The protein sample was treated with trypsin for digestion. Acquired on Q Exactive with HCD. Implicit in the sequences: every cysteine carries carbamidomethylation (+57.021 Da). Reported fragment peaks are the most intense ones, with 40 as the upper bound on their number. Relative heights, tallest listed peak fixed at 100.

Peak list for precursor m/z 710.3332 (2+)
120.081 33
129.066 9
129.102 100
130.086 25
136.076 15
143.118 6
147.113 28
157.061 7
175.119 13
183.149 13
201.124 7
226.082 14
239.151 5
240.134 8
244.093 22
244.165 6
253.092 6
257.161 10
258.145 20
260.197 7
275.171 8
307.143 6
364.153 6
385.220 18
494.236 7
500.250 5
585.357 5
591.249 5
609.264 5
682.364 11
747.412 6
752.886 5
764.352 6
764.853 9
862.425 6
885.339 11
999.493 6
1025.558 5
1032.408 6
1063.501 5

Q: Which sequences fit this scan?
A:
1. (ac)-SNIHDM(ox)EFLQK [0.99]

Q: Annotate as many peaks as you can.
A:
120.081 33 imm F
129.066 9 ?
129.102 100 y1-H2O
130.086 25 y1-NH3
136.076 15 ?
143.118 6 ?
147.113 28 y1
157.061 7 ?
175.119 13 ?
183.149 13 ?
201.124 7 ?
226.082 14 b2-H2O
239.151 5 ?
240.134 8 ?
244.093 22 b2
244.165 6 ?
253.092 6 ?
257.161 10 y2-H2O
258.145 20 y2-NH3
260.197 7 ?
275.171 8 y2
307.143 6 ?
364.153 6 ?
385.220 18 ?
494.236 7 b4
500.250 5 ?
585.357 5 ?
591.249 5 b5-H2O
609.264 5 b5
682.364 11 ?
747.412 6 ?
752.886 5 ?
764.352 6 ?
764.853 9 ?
862.425 6 ?
885.339 11 b7
999.493 6 y8-CH4SO
1025.558 5 ?
1032.408 6 b8
1063.501 5 ?

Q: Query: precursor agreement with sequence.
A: Expected m/z 710.3323; deviation +1.3 ppm.